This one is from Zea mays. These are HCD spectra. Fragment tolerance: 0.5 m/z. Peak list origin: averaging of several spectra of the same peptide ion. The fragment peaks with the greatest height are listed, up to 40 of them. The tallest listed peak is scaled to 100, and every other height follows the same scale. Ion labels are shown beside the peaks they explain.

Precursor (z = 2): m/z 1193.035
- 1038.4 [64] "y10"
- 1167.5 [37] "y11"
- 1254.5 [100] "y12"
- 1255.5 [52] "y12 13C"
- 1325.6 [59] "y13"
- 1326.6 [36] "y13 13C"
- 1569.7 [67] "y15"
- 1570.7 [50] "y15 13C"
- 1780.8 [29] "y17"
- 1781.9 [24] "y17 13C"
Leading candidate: VNFDEPNPFASEGEEAASVGYR
Est. probability: 90%
Mods: none | Elemental formula: C104H149N27O38 | Theoretical neutral mass: 2384.0557 Da | Order not shown by the fragments: V1-E5, P6-N7, P8-F9, G13-R22